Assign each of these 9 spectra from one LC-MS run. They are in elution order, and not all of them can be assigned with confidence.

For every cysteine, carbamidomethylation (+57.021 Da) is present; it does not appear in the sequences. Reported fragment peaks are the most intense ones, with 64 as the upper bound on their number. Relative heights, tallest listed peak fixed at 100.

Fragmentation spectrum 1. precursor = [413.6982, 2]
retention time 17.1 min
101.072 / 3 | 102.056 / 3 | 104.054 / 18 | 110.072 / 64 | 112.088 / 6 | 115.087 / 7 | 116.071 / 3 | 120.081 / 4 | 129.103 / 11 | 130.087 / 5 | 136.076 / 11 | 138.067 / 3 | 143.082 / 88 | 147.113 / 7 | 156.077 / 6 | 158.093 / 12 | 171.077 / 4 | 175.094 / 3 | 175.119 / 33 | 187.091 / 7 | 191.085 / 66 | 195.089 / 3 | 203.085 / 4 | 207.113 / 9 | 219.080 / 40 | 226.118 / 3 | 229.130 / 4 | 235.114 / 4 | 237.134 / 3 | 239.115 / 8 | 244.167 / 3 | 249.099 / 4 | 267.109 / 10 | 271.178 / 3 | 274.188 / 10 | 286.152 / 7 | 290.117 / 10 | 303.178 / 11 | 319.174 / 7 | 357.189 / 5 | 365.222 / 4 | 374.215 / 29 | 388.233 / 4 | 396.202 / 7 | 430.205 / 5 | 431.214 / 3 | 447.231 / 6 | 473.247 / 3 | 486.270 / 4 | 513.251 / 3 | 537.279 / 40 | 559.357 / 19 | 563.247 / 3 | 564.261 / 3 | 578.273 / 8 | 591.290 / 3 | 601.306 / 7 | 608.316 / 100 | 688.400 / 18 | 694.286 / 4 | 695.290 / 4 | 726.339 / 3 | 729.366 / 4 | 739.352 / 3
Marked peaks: 175.12 = y1 +R | 303.18 = y3 +GA | 374.22 = y4 +A | 537.28 = y5 +Y | 608.32 = y6 +A | 739.35 = y7 +M | 219.08 = b2 +SM | 290.12 = b3 +A | 158.09 = y1-NH3 | 229.13 = y2-NH3 | 286.15 = y3-NH3 | 357.19 = y4-NH3 | 591.29 = y6-NH3 | 191.09 = a2 | 203.09 = MA internal | 104.05 = imm(M) | 112.09 = imm(R-NH3) | 136.08 = imm(Y)
Candidates:
* SMAYAGAR, firm, 99%
Error: +1.8 ppm
Protein: Malate dehydrogenase, mitochondrial (MDH2, P40926)

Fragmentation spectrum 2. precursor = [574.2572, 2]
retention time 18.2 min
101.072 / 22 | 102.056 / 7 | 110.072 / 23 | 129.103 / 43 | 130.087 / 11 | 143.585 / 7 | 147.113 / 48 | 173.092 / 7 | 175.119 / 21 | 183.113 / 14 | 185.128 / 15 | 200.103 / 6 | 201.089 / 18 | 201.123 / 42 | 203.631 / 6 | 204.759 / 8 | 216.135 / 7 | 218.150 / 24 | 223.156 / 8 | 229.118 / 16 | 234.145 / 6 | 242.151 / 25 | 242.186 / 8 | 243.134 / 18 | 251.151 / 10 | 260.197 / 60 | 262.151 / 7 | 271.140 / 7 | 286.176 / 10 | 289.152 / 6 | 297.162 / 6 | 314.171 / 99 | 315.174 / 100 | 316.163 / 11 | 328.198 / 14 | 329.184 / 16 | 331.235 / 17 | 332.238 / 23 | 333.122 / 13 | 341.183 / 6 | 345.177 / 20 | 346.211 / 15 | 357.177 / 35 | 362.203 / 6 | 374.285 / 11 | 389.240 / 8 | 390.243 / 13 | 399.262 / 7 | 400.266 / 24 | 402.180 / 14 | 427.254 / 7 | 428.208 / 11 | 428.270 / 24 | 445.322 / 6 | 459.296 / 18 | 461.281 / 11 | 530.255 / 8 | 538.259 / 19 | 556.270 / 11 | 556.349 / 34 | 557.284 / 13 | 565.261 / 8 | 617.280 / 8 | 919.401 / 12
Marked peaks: no assignments
Candidates: unknown

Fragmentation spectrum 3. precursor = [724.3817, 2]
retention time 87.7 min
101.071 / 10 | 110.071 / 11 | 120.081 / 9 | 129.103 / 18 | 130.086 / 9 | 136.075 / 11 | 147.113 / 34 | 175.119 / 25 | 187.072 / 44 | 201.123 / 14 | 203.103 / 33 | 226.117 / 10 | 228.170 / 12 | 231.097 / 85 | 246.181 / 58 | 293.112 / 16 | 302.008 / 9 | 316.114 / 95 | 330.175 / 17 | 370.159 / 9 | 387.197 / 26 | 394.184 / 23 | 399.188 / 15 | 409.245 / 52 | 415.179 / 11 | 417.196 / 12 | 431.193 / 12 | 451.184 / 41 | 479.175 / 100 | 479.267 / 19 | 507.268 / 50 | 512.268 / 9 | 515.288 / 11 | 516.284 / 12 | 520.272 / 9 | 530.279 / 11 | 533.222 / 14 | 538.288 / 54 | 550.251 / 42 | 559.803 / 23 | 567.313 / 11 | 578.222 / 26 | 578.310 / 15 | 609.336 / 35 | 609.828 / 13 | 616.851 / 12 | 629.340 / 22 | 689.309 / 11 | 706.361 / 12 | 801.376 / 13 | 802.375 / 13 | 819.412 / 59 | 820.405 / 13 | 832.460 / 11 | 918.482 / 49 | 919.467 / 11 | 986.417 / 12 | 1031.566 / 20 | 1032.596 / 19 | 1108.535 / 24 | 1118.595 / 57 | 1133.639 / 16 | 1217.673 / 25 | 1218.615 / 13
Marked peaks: 175.12 = y1 +R | 387.20 = y3 +PD | 515.29 = y4 +K | 918.48 = y7 +VW(+3.99)N | 1031.57 = y8 +L | 516.28 = y8²⁺ | 1118.60 = y9 +S | 559.80 = y9²⁺ | 1217.67 = y10 +V | 609.34 = y10²⁺ | 231.10 = b2 +TE | 417.20 = b4 +VS | 530.28 = b5 +L | 629.34 = b6 +V | 819.41 = b7 +W(+3.99) | 802.38 = y6-NH3 | 399.19 = b4-H2O | 512.27 = b5-H2O | 203.10 = a2
Candidates:
* TEVSLVW(+3.99)NKPDR, good, 90%
Error: +1.5 ppm
Protein: Titin (TTN, Q8WZ42)

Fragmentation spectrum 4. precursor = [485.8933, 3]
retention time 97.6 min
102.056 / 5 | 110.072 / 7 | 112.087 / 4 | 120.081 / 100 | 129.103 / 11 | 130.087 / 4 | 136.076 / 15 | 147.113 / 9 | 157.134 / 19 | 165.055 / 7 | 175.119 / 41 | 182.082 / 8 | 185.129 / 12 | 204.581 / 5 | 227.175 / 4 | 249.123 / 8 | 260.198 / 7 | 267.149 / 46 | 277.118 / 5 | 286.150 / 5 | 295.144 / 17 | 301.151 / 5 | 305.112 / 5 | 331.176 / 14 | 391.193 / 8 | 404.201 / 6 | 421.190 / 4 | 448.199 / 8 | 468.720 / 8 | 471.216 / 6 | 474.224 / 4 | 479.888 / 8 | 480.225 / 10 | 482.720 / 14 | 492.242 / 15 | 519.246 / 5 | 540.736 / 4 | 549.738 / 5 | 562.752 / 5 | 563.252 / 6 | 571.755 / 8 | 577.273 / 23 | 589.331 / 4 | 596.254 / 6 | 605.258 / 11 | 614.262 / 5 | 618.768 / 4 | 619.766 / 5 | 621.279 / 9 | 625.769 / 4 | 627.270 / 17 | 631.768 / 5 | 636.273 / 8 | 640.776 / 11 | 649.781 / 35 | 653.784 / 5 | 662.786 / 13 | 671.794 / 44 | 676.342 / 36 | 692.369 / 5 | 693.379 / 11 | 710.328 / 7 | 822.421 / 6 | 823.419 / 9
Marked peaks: 175.12 = y1 +R | 391.19 = y3 +SE | 492.24 = y4 +T | 621.28 = y5 +E | 571.76 = y9²⁺ | 636.27 = y10²⁺ +E | 671.79 = y11²⁺ +A | 448.20 = y11³⁺ | 185.13 = b2 +LA | 286.15 = y2-H2O | 562.75 = y9-H2O²⁺ | 627.27 = y10-H2O²⁺ | 662.79 = y11-H2O²⁺ | 157.13 = a2 | 479.89 = precursor-H2O³⁺ | 102.06 = imm(E) | 112.09 = imm(R-NH3) | 480.23 = precursor-H2O³⁺ iso1 | 563.25 = y9-H2O²⁺ iso1
Candidates:
* LAEQELIETSER + a calcium ion in place of two protons (+37.947 Da) (site open), good, 90%

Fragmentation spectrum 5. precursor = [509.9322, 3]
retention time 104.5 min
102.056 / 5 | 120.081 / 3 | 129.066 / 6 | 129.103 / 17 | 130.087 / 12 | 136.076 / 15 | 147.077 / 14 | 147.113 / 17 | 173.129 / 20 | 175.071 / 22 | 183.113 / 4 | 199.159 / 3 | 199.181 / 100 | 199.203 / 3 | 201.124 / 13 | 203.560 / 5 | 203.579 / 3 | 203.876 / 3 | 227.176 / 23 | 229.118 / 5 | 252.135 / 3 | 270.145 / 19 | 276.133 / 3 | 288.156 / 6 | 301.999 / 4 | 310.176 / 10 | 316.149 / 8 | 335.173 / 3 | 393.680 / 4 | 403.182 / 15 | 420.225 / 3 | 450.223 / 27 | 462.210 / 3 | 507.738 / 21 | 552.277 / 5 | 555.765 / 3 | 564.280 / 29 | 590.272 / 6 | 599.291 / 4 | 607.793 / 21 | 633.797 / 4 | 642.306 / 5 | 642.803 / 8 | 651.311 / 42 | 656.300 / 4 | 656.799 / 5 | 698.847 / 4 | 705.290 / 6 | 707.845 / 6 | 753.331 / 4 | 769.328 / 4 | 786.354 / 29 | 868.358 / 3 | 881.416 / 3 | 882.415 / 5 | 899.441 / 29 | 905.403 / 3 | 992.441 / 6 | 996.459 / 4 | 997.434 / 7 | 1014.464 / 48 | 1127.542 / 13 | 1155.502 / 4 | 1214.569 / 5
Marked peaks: 147.11 = y1 +K | 310.18 = y2 +Y | 552.28 = y4 +NQ | 786.35 = y6 +D(-18.01)H | 393.68 = y6²⁺ | 899.44 = y7 +I | 450.22 = y7²⁺ | 1014.46 = y8 +D | 507.74 = y8²⁺ | 1127.54 = y9 +L | 564.28 = y9²⁺ | 1214.57 = y10 +S | 607.79 = y10²⁺ | 651.31 = y11²⁺ +S | 707.85 = y12²⁺ +L | 227.18 = b2 +LL | 129.10 = y1-H2O | 130.09 = y1-NH3 | 147.08 = y2-NH3²⁺ | 420.23 = y3-H2O | 769.33 = y6-NH3 | 881.42 = y7-H2O | 882.42 = y7-NH3 | 996.46 = y8-H2O | 997.43 = y8-NH3 | 555.77 = y9-NH3²⁺ | 642.31 = y11-H2O²⁺ | 642.80 = y11-NH3²⁺ | 698.85 = y12-H2O²⁺ | 199.18 = a2 | 173.13 = LS-CO internal | 175.07 = SS internal | 183.11 = LS-H2O internal | 201.12 = LS internal | 229.12 = LD internal | 270.15 = LSS-H2O internal | 288.16 = LSS internal | 316.15 = SLD internal | 403.18 = SSLD internal | 462.21 = ID(-18.01)HN internal | 136.08 = imm(Y)
Candidates:
* LLSSLDID(-18.01)HNQYK, fair, 80%

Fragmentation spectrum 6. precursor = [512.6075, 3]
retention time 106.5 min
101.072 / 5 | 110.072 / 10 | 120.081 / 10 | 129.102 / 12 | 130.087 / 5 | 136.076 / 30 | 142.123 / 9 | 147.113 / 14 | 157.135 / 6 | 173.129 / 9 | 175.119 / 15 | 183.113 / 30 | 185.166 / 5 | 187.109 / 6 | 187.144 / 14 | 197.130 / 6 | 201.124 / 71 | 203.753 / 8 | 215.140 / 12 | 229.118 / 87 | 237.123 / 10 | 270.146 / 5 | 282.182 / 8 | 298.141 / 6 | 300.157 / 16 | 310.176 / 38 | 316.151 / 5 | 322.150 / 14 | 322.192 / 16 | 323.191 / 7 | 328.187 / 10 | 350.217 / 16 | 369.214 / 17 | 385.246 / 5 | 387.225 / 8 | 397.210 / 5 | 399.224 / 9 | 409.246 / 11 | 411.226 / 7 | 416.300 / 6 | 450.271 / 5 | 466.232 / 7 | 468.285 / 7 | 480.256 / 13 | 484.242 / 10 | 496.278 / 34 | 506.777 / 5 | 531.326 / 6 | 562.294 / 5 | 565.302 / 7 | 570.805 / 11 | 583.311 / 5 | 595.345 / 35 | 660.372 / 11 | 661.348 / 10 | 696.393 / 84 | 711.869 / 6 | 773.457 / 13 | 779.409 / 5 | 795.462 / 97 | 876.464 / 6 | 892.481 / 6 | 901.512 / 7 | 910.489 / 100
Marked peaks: 175.12 = y1 +R | 416.30 = y3 +LK | 531.33 = y4 +D | 660.37 = y5 +E | 773.46 = y6 +L | 901.51 = y7 +Q | 661.35 = y10²⁺ +YT(+27.99)Q | 711.87 = y11²⁺ +T | 215.14 = b2 +LT | 506.78 = y8-NH3²⁺ | 570.81 = y9-H2O²⁺ | 197.13 = b2-H2O | 187.14 = a2 | 101.07 = imm(Q) | 136.08 = imm(Y)
Candidates:
* LTYT(+27.99)QQLEDLKR, fair, 70%

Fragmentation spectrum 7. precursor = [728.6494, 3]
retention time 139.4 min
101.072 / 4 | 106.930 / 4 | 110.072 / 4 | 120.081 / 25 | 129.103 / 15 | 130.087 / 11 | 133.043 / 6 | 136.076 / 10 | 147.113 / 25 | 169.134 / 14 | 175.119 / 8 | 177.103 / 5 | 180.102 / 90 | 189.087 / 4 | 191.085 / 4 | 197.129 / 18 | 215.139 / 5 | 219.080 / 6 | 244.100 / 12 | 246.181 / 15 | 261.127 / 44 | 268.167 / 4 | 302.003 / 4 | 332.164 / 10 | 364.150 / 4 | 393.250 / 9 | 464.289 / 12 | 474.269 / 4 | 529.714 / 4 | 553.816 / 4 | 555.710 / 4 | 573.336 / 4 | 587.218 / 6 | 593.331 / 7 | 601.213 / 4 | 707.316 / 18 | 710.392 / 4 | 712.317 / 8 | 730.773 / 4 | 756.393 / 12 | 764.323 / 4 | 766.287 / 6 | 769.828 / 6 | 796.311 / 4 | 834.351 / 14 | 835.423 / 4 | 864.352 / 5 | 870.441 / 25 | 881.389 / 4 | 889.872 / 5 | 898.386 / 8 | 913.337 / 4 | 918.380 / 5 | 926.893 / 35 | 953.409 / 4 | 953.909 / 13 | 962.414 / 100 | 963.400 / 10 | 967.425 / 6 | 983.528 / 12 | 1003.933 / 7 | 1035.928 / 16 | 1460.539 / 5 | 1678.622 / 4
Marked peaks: 147.11 = y1 +K | 246.18 = y2 +V | 393.25 = y3 +F | 197.13 = y3²⁺ | 464.29 = y4 +A | 593.33 = y5 +E | 756.39 = y6 +Y | 870.44 = y7 +N | 983.53 = y8 +I | 769.83 = y13²⁺ | 834.35 = y14²⁺ +E | 898.39 = y15²⁺ +Q | 926.89 = y16²⁺ +G | 962.41 = y17²⁺ +A | 1035.93 = y18²⁺ +M(+15.99) | 261.13 = b2 +LM(+15.99) | 332.16 = b3 +A | 129.10 = y1-H2O | 130.09 = y1-NH3 | 889.87 = y15-NH3²⁺ | 918.38 = y16-NH3²⁺ | 953.41 = y17-H2O²⁺ | 953.91 = y17-NH3²⁺ | 1003.93 = y18-CH4SO²⁺ | 268.17 = b3-CH4SO | 707.32 = precursor-CH4SO³⁺ | 191.09 = M(+15.99)A-CO internal | 219.08 = M(+15.99)A internal | 364.15 = YEA internal | 101.07 = imm(Q) | 120.08 = imm(F) | 133.04 = imm(C(cam)) | 136.08 = imm(Y)
Candidates:
* LM(+15.99)AGQEDSNGCINYEAFVK with a sodium ion in place of a proton (+21.982 Da) (unlocalised), good, 90%

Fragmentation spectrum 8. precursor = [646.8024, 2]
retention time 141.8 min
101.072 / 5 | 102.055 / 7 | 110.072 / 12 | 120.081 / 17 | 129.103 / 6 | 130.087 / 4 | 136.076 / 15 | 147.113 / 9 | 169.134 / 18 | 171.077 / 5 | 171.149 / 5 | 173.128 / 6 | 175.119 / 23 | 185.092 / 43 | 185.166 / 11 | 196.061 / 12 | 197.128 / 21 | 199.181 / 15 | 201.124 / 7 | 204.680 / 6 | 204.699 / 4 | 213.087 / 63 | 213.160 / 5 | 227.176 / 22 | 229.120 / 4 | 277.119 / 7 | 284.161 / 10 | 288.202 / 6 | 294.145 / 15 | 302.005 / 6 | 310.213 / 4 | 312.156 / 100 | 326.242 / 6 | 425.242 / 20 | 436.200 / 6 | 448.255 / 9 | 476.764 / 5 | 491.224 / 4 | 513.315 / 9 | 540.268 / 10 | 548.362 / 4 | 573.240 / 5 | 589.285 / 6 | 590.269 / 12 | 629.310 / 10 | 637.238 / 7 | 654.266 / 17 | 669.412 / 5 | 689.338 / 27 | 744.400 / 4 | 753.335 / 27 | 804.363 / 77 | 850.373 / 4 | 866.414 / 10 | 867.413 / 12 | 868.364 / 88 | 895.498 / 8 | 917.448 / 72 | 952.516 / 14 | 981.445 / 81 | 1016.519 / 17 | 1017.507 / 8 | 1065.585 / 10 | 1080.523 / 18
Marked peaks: 175.12 = y1 +R | 436.20 = y3 +NM(+15.99) | 654.27 = y4 +W(+31.99) | 753.34 = y5 +V | 868.36 = y6 +D | 981.45 = y7 +L | 491.22 = y7²⁺ | 1080.52 = y8 +V | 589.29 = y9²⁺ +P | 213.09 = b2 +DP | 312.16 = b3 +V | 425.24 = b4 +L | 540.27 = b5 +D | 590.27 = y4-CH4SO | 637.24 = y4-NH3 | 689.34 = y5-CH4SO | 804.36 = y6-CH4SO | 917.45 = y7-CH4SO | 1016.52 = y8-CH4SO | 294.15 = b3-H2O | 185.09 = a2 | 284.16 = a3 | 169.13 = PV-CO internal | 185.17 = VL-CO internal | 197.13 = PV internal | 201.12 = LD-CO internal | 213.16 = VL internal | 229.12 = LD internal | 310.21 = PVL internal
Candidates:
* DPVLDVW(+31.99)NM(+15.99)R, good, 90%
Error: +2.8 ppm
Protein: NADH dehydrogenase [ubiquinone] 1 beta subcomplex subunit 11, mitochondrial (NDUFB11, Q9NX14)

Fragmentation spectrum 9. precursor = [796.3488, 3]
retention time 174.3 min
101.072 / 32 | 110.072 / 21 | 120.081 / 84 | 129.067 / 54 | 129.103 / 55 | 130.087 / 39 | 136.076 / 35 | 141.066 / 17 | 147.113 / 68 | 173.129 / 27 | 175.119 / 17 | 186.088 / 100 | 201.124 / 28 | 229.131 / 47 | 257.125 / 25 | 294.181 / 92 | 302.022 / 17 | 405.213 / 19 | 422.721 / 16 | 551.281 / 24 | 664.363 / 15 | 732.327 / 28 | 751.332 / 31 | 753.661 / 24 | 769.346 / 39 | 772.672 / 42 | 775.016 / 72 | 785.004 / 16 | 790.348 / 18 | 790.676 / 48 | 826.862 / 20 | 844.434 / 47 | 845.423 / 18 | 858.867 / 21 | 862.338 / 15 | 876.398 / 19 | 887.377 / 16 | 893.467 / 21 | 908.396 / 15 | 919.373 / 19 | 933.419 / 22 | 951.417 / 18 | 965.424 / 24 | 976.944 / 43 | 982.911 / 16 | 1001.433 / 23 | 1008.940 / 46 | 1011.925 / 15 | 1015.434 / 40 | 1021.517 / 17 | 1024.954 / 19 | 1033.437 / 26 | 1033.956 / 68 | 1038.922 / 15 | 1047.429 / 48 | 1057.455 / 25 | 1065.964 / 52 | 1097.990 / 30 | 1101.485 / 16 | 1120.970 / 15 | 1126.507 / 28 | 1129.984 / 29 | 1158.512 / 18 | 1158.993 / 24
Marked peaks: 147.11 = y1 +K | 294.18 = y2 +F | 551.28 = y4 +QE | 664.36 = y5 +I | 893.47 = y7 +TQ | 1021.52 = y8 +Q | 858.87 = y13²⁺ | 908.40 = y14²⁺ +V | 965.42 = y15²⁺ +N | 1008.94 = y16²⁺ +S | 1065.96 = y17²⁺ +N | 1101.49 = y18²⁺ +A | 1129.98 = y19²⁺ +G | 753.66 = y19³⁺ | 1158.51 = y20²⁺ +G | 772.67 = y20³⁺ | 129.07 = b2 +AG | 186.09 = b3 +G | 257.13 = b4 +A | 129.10 = y1-H2O | 130.09 = y1-NH3 | 405.21 = y3-H2O | 876.40 = y14-CH4SO²⁺ | 933.42 = y15-CH4SO²⁺ | 976.94 = y16-CH4SO²⁺ | 1033.96 = y17-CH4SO²⁺ | 1057.46 = y17-NH3²⁺ | 1097.99 = y19-CH4SO²⁺ | 1120.97 = y19-H2O²⁺ | 1126.51 = y20-CH4SO²⁺ | 101.07 = a2 | 229.13 = a4 | 775.02 = precursor-CH4SO³⁺ | 790.35 = precursor-H2O³⁺ | 790.68 = precursor-NH3³⁺ | 120.08 = imm(F)
Candidates:
* AGGANSNVFSM(+15.99)FEQTQIQEFK with a calcium ion in place of two protons (+37.947 Da) (unlocalised), good, 90%
Protein: Myosin regulatory light chain 2, ventricular/cardiac muscle isoform (MYL2, P10916)

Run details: Sampled organism(s): Homo sapiens. Left ventricular myocardial biopsies from patients with aortic valve stenosis, mitral valve regurgitation and healthy donor hearts were profiled by label-free proteomics to find disease- and sex-specific protein changes. Individual samples were measured on an Orbitrap Fusion, and a pooled reference peptide mix from all groups was measured on a Q Exactive HF-X. Sample details: run type: pooled QC; method: Q Exactive HF-X, label-free data-dependent acquisition, unfractionated. Digestion enzyme: trypsin. The data were collected using HCD fragmentation.